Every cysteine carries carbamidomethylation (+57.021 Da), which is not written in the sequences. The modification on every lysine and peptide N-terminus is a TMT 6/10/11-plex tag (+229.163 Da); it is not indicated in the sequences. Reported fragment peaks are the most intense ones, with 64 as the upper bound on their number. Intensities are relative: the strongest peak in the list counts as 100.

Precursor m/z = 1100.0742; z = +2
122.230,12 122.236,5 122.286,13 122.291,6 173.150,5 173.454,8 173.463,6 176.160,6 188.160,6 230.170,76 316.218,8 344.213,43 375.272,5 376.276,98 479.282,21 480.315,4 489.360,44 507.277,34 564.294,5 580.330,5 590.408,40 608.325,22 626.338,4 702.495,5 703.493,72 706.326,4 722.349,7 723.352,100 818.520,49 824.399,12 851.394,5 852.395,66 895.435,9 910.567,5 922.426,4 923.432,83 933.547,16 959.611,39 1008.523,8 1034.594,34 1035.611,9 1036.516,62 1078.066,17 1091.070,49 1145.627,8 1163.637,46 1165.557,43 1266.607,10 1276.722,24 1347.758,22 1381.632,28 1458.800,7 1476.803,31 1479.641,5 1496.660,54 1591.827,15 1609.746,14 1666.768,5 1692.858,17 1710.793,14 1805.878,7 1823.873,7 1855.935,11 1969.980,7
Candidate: NYTDEAIETDDLTIK - 99%
Modifications: only the fixed ones
Elemental formula: C90[13C]8H157N19[15N]2O35
Calculated monoisotopic mass: 2198.1360 Da
Mass error: -1.0 ppm
Intensity explained: 86%
Bond coverage: 14 of 14
Observed mass: 2198.134 Da
Assignments: 376.276 (y1); 489.360 (y2); 590.408 (y3); 703.493 (y4); 818.520 (y5); 933.547 (y6); 1034.594 (y7); 1163.637 (y8); 1276.722 (y9); 1347.758 (y10); 1476.803 (y11); 1591.827 (y12); 1855.935 (y14); 344.213 (b1); 507.277 (b2); 608.325 (b3); 723.352 (b4); 852.395 (b5); 923.432 (b6); 1036.516 (b7); 1165.557 (b8); 1266.607 (b9); 1381.632 (b10); 1496.660 (b11); 1609.746 (b12); 1710.793 (b13); 1823.873 (b14); 1145.627 (y8-H2O); 1458.800 (y11-H2O); 706.326 (b4-NH3); 1479.641 (b11-NH3); 1805.878 (b14-H2O); 316.218 (a1); 479.282 (a2); 580.330 (a3); 824.399 (a5); 895.435 (a6); 1008.523 (a7); 1091.070 (precursor-H2O^2); 230.170 (cleaved tag)

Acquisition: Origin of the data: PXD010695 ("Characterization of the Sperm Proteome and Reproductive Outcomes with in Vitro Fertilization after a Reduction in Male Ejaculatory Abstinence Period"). The analysed material came from Homo sapiens. Sample details: material: sperm from semen; clinical group: normal. enzyme=trypsin. The spectra come from Orbitrap Fusion, and fragmentation was by HCD.